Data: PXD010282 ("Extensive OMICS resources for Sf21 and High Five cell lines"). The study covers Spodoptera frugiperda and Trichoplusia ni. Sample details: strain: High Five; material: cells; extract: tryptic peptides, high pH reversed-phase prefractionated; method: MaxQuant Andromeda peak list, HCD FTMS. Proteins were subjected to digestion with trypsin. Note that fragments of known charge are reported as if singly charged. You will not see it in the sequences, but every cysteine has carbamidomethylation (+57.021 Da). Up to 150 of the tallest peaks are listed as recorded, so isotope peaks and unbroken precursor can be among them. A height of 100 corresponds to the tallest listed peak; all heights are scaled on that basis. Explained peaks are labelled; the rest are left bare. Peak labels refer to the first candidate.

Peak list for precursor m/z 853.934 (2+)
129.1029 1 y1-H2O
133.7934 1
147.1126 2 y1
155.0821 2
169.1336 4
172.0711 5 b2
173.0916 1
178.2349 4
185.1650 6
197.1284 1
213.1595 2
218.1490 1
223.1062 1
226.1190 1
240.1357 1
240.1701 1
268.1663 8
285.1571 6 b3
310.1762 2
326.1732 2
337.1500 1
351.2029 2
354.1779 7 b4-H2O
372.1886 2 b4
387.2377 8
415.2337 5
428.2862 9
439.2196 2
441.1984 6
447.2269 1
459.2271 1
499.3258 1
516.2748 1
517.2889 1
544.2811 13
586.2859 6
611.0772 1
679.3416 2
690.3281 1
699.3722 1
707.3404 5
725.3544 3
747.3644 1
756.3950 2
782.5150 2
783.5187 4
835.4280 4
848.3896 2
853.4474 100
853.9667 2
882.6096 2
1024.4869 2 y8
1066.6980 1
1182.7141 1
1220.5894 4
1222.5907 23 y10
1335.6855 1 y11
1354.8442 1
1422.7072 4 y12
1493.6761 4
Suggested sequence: NGISLPTYETQQVEK, good
Molecular formula: C74H119N19O27 | Explained intensity: 18% | Bond coverage: 6 of 14 | Protein: tRNA-dihydrouridine(20) synthase [NAD(P)+]-like (LOC113501091, A0A7E5WCL7) | Position in protein: 382-396 | Species: Trichoplusia ni | Neutral mass: 1705.853 Da | Order taken from the database: N1-G2, P6-T7, Y8-E14